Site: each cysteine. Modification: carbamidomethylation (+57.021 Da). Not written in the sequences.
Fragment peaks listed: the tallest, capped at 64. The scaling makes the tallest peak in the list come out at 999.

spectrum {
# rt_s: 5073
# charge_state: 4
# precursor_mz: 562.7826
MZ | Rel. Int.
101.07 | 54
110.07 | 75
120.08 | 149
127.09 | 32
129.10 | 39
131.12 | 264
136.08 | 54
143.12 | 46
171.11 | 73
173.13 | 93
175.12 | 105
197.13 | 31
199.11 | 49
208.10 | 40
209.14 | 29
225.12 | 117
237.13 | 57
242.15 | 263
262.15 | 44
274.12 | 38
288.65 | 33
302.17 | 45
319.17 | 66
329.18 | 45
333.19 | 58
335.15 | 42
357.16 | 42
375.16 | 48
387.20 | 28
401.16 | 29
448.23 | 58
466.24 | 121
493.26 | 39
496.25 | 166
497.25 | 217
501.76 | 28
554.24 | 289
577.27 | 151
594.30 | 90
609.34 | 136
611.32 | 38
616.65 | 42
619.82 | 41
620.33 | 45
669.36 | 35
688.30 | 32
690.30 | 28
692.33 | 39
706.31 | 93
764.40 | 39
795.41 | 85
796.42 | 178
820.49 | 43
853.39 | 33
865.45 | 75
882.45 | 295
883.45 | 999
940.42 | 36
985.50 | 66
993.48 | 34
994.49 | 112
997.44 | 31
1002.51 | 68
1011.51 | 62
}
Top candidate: TPSDPENGLVHVHTGIQFGSR
Est. probability: 0.99
Mods: none
Molecular formula: C97H150N30O32
Calculated mass: 2247.1032 Da
Mass error: -0.9 ppm
Bond coverage: 12 of 20
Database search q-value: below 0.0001
Source protein: Complement component receptor 1-like protein (Cr1l, Q64735)
Protein positions: 148-168
Measured neutral mass: 2247.101 Da
Residues the ladder does not order: T1-P2, S3-D4, P5-L9, H11-V12, G15-I16
Assignments:
- 577.27: y5-NH3+
- 120.08: F immonium
- 466.24: y4+
- 175.12: y1+
- 594.30: y5+
- 110.07: H immonium
- 865.45: y8+
- 171.11: a2+
- 1002.51: y9+
- 319.17: y3+
- 448.23: y4-H2O+
- 101.07: Q immonium
- 199.11: b2+
- 620.33: y11++ 13C
- 262.15: y2+
- 616.65: y17+++
- 619.82: y11++
- 764.40: y7+
- 692.33: b13++
- 669.36: y12++
- 288.65: y5-H2O++
- 401.16: b4+
- 501.76: y9++
Likely also present: LQSWLYASR/2 at m/z 562.30, with b2+ 242.15, b3+ 329.18, y3+ 333.19, y4+ 496.25, y5+ 609.34, y6+ 795.41, y7+ 882.45

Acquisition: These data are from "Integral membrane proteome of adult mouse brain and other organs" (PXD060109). Derived from Mus musculus. Peptides were produced with trypsin as the protease.